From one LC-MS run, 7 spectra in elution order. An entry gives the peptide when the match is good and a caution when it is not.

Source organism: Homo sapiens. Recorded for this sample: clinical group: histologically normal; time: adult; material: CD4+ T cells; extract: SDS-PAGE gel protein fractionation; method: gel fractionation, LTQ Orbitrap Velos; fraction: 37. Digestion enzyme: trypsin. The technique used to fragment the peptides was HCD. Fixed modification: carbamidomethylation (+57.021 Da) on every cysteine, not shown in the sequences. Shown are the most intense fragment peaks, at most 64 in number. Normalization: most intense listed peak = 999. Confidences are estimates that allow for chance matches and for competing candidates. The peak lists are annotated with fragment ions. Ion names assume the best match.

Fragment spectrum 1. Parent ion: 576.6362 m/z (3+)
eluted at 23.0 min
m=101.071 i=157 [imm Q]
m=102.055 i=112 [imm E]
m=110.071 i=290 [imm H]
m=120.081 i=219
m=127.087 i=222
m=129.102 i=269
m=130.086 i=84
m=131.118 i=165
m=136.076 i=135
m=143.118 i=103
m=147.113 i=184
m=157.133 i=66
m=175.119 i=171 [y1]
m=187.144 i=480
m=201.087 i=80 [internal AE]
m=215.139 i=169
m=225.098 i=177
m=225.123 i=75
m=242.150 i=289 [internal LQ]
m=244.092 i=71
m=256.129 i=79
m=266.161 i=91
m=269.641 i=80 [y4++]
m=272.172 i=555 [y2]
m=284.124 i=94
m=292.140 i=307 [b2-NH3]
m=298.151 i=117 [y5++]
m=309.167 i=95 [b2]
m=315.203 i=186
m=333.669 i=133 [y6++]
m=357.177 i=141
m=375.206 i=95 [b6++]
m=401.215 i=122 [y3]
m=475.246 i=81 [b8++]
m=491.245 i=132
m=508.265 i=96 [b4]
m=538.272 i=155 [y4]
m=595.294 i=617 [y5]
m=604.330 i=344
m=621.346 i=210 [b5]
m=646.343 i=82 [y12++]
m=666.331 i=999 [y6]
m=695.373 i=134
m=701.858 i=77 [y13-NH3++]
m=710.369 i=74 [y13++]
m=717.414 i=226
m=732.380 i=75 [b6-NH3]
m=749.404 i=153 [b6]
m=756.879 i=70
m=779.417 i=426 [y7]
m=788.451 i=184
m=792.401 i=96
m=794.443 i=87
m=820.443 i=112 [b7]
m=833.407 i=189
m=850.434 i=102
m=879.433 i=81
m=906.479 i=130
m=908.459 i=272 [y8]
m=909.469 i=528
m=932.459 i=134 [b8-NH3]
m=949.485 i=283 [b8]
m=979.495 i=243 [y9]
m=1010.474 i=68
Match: [Carbamyl]-KHQALQAEIAGHEPR
Confidence: 0.99
Mods: carbamylation on the N-terminus
Organism: Homo sapiens

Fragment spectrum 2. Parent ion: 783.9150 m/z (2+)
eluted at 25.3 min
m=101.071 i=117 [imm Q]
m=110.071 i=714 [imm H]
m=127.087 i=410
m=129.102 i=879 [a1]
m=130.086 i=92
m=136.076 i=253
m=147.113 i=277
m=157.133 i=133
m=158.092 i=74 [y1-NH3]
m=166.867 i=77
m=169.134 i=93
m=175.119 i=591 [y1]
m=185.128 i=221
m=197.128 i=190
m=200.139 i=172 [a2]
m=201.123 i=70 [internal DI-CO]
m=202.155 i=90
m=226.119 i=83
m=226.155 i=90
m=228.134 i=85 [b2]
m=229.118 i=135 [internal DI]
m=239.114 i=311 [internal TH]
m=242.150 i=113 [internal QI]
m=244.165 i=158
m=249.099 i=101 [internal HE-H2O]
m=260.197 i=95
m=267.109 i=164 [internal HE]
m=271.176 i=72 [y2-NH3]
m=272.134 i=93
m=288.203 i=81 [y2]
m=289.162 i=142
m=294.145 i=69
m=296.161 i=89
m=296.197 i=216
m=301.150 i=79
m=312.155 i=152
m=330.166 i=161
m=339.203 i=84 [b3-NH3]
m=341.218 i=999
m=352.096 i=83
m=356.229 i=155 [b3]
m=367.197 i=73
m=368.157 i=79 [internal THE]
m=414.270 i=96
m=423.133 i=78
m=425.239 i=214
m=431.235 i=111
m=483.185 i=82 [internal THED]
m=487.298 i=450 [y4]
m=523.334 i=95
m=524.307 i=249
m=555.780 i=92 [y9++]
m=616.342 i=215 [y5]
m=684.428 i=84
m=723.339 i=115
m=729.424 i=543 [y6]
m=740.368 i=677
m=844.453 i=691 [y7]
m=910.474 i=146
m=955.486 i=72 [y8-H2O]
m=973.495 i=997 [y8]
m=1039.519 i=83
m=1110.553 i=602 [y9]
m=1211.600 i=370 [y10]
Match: [Carbamyl]-IAKTHEDIEAQIR
Confidence: 0.99
Mods: carbamylation on the N-terminus
Organism: Homo sapiens

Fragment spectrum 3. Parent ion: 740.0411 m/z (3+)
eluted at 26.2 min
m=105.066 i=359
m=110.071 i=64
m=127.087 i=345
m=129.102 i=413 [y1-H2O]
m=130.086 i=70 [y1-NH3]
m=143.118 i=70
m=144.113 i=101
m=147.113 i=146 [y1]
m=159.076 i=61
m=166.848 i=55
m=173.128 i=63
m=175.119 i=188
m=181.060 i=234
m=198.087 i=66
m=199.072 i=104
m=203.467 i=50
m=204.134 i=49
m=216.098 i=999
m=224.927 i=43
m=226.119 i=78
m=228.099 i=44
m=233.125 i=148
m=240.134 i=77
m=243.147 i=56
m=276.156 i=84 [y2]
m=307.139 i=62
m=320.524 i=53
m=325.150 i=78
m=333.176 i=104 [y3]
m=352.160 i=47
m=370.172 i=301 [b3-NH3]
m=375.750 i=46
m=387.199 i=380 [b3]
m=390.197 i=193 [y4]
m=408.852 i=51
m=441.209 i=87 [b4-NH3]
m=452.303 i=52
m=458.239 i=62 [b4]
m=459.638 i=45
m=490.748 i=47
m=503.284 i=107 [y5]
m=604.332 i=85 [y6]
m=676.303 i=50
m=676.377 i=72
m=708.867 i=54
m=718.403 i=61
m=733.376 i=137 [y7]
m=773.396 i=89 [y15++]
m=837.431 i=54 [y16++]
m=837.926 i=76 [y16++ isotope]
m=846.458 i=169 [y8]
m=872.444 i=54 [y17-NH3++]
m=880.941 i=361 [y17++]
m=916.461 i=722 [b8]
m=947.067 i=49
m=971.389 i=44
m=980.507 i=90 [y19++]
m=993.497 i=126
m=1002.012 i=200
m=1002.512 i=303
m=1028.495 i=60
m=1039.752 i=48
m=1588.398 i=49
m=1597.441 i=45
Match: [Carbamyl]-SQKASQSRPNSSALETLGGEK
Confidence: 0.75
Other contenders: SQK[Carbamyl]ASQSRPNSSALETLGGEK (0.20)
Same sequence; the site is what is uncertain.
Organism: Homo sapiens

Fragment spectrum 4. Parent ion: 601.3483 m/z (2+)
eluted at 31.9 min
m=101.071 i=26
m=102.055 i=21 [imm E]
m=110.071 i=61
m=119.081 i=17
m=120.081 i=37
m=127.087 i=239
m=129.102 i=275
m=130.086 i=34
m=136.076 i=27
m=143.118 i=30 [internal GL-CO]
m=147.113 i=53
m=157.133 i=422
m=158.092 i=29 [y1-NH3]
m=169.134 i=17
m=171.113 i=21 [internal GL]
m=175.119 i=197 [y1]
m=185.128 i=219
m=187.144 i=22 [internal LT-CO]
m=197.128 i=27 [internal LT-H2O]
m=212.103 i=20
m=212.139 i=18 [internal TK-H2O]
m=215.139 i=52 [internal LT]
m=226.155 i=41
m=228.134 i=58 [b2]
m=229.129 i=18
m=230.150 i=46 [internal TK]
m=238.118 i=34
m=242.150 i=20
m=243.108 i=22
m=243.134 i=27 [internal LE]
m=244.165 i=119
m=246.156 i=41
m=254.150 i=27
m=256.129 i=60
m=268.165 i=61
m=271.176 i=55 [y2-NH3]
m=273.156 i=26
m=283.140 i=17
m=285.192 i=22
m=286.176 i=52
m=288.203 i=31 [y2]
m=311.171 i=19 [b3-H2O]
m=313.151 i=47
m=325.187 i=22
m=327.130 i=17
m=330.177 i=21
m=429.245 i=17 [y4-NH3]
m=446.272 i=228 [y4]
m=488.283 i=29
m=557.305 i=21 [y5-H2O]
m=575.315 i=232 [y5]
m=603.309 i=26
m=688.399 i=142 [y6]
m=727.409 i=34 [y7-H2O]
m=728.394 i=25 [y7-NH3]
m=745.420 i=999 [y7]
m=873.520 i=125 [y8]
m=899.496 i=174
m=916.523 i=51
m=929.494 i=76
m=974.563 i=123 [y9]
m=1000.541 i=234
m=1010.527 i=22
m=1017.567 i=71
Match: [Carbamyl]-ALTKGLEGTIR
Confidence: 0.70
Other contenders: ALTK[Carbamyl]GLEGTIR (0.30)
Same sequence; the site is what is uncertain.
Organism: Homo sapiens

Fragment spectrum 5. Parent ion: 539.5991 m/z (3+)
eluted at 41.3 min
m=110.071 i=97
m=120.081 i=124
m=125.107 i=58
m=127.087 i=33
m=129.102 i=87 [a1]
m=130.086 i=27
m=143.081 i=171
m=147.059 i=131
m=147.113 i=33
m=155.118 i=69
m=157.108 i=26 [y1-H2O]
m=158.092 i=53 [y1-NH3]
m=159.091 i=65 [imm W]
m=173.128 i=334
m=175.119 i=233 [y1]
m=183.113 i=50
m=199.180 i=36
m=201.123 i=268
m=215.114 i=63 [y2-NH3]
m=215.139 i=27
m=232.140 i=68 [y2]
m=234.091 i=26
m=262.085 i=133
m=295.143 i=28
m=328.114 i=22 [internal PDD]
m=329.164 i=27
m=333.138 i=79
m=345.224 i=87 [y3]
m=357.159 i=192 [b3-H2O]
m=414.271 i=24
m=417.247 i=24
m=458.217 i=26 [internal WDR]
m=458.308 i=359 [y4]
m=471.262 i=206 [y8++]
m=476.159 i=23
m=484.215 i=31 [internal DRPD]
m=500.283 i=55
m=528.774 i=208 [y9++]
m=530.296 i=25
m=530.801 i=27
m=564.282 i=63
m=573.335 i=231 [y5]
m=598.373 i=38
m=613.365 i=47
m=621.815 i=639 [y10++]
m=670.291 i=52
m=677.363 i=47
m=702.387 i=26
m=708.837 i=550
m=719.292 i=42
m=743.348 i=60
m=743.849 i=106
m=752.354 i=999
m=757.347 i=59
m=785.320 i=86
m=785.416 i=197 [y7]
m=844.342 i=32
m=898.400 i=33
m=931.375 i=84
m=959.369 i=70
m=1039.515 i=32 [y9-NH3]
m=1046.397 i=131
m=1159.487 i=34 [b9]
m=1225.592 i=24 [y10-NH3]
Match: [Carbamyl]-LSMWDRPDDLIGR
Confidence: 0.99
Mods: carbamylation on the N-terminus
Organism: Homo sapiens

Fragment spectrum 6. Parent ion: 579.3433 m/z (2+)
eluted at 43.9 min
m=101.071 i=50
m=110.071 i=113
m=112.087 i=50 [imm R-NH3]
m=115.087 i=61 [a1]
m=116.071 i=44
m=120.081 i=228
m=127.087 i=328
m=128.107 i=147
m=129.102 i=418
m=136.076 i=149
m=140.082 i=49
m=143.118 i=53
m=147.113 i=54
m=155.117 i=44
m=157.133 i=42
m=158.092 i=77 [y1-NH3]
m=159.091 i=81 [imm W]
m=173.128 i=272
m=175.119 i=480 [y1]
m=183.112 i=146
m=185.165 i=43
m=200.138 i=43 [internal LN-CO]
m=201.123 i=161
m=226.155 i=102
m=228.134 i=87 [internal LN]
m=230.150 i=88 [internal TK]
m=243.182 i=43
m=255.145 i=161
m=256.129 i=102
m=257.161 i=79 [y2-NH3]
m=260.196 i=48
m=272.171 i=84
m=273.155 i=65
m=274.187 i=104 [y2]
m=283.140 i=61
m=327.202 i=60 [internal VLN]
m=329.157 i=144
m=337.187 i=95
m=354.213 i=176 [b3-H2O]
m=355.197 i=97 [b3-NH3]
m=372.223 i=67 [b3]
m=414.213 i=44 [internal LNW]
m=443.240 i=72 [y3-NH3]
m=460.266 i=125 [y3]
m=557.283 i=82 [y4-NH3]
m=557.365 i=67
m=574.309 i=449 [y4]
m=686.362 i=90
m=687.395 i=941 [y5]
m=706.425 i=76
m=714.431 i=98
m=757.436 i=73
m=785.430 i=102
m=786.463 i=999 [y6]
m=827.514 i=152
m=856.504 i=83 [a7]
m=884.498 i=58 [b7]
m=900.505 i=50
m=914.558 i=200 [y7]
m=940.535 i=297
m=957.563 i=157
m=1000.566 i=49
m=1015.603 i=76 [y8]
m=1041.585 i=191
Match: [Carbamyl]-VTKVLNWVR
Confidence: 0.95
Mods: carbamylation on the N-terminus
Organism: Homo sapiens

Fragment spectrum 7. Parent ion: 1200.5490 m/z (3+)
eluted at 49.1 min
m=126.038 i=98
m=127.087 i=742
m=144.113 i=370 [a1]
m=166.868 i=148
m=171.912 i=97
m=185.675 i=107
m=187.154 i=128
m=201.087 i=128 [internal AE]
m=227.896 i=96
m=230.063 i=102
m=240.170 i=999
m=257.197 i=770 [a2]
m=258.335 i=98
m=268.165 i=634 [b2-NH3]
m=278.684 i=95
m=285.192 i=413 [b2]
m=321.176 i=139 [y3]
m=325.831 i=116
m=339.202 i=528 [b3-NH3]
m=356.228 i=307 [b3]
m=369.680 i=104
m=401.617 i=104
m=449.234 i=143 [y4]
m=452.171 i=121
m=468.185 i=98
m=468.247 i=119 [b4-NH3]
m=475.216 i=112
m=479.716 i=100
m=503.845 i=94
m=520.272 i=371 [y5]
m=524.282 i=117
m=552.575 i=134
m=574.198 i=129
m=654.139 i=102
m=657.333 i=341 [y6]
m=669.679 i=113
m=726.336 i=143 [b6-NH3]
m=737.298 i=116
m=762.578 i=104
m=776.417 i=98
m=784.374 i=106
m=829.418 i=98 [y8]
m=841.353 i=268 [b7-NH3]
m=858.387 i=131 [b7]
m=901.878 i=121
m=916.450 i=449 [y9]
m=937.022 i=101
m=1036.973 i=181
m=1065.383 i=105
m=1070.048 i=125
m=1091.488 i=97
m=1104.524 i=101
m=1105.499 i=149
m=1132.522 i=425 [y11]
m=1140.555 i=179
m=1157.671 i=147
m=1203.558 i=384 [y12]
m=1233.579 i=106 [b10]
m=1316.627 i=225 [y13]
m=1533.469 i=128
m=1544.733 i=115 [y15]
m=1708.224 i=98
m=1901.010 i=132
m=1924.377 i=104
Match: [Carbamyl]-KLAEEEDLFDSAHPEEGDLDLASESTAHAQSSK
Confidence: 0.90
Mods: carbamylation on the N-terminus